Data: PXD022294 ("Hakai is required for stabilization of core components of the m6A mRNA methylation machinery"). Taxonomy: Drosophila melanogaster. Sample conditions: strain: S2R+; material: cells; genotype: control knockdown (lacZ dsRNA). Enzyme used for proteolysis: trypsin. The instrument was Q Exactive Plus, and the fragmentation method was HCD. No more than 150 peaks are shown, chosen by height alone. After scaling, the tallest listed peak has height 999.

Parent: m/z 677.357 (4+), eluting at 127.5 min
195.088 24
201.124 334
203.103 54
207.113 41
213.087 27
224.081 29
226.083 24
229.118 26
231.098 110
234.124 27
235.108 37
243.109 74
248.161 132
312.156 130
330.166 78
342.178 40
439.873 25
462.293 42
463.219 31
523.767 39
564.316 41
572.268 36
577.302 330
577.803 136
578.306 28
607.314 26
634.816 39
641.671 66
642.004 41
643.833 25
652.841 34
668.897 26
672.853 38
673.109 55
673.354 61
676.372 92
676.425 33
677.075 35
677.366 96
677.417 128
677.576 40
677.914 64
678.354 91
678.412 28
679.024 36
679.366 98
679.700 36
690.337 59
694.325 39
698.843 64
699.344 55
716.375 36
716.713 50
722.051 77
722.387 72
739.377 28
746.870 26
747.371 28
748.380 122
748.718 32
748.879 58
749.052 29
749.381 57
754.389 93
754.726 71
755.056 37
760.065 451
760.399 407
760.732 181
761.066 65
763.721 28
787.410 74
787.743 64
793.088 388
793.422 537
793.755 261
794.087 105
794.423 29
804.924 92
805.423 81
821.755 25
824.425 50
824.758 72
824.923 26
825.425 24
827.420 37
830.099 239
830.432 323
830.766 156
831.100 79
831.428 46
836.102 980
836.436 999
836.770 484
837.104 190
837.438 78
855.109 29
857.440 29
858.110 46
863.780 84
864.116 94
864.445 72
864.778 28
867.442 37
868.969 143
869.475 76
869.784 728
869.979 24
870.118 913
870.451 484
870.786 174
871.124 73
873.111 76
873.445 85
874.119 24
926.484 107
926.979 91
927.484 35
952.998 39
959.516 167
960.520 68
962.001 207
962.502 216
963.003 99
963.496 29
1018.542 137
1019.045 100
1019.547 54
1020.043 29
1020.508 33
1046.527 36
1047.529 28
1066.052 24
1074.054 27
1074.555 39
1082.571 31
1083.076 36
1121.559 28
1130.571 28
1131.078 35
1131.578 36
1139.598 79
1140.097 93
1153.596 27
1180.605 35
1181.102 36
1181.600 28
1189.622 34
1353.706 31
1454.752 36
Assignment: VTEVNQLADKLVQDGHPERDTITK
Certainty: very high, 99%
Modifications: none
Chemical formula: C115H192N34O41
Theoretical neutral mass: 2705.3984 Da
Protein match: Spectrin alpha chain (alpha-Spec, P13395)
Species: Drosophila melanogaster
Measured neutral mass: 2705.399 Da
Peak assignments: y2 at 248.161 | y4 at 462.293 | y8 at 959.516 | y10 at 1153.596 | y10^2 at 577.302 | y11^2 at 634.816 | y12^2 at 698.843 | y13^2 at 748.380 | y14^2 at 804.924 | y15^2 at 868.969 | y16^2 at 926.484 | y17^2 at 962.001 | y17^3 at 641.671 | y18^2 at 1018.542 | y18^3 at 679.366 | y19^2 at 1082.571 | y19^3 at 722.051 | y20^2 at 1139.598 | y20^3 at 760.065 | y21^3 at 793.088 | y22^3 at 836.102 | y23^3 at 869.784 | b2 at 201.124 | b3 at 330.166 | y12-NH3^2 at 690.337 | y13-H2O^2 at 739.377 | y17-H2O^2 at 952.998 | y19-NH3^2 at 1074.054 | y21-NH3^2 at 1180.605 | b3-H2O at 312.156 | prec-H2O^4 at 672.853 | prec^2 at 1353.706 | internal GH at 195.088 | internal TE-CO at 203.103 | internal TE-H2O at 213.087 | internal EV at 229.118 | internal TE at 231.098 | internal NQ at 243.109 | internal VNQ at 342.178 | y10^2+i at 577.803 | y10^2+2i at 578.306 | y17^3+i at 642.004 | prec-H2O^4+i at 673.109 | prec-H2O^4+2i at 673.354 | y18^3+i at 679.700 | y12^2+i at 699.344 | y19^3+i at 722.387 | y13^2+i at 748.879 | y13^2+2i at 749.381 | y20^3+i at 760.399 | y20^3+2i at 760.732 | y20^3+3i at 761.066 | y21^3+i at 793.422 | y21^3+2i at 793.755 | y21^3+3i at 794.087 | y14^2+i at 805.423 | y22^3+i at 836.436 | y22^3+2i at 836.770 | y22^3+3i at 837.104 | y15^2+i at 869.475 | y15^2+2i at 869.979 | y23^3+i at 870.118 | y23^3+2i at 870.451 | y23^3+3i at 870.786 | y16^2+i at 926.979 | y16^2+2i at 927.484 | y8+i at 960.520 | y17^2+i at 962.502 | y17^2+2i at 963.003 | y17^2+3i at 963.496 | y18^2+i at 1019.045 | y18^2+2i at 1019.547 | y18^2+3i at 1020.043 | y19-NH3^2+i at 1074.555 | y19^2+i at 1083.076 | y20^2+i at 1140.097 | y21-NH3^2+i at 1181.102 | y21-NH3^2+2i at 1181.600